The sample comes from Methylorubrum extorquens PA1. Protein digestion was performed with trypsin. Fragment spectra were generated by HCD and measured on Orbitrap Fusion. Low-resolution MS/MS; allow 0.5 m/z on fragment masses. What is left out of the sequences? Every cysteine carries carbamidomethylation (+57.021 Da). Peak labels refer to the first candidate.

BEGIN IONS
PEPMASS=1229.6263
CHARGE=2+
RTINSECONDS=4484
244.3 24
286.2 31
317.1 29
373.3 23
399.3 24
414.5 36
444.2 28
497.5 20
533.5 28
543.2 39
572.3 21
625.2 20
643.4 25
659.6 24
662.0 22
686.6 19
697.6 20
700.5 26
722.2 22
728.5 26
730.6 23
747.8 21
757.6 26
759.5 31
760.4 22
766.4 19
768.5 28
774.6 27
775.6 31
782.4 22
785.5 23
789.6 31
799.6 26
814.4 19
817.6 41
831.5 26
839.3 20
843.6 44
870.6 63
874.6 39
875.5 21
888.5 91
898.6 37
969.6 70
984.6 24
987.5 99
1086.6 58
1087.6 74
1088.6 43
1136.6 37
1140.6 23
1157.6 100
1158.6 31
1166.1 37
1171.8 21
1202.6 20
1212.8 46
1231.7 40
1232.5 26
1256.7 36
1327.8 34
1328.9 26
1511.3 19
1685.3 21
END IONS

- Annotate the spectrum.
  y6 = 759.5; y7 = 874.6; y9 = 1086.6; y10 = 1157.6; y11 = 1256.7; y12 = 1327.8; y13++ = 722.2; y20++ = 1136.6; b3 = 286.2; b4 = 399.3; b6 = 659.6; b7 = 774.6; b11 = 1202.6; y10-NH3 = 1140.6; y7 M+1 = 875.5; y10 M+1 = 1158.6; y12 M+1 = 1328.9

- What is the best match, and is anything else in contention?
  ADVIFLDLEDAVAPDDKEQARK (99%)

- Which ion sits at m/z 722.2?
  Peak at m/z 722.2, assigned y13++: the last 13 residues (DAVAPDDKEQARK), charge 2+.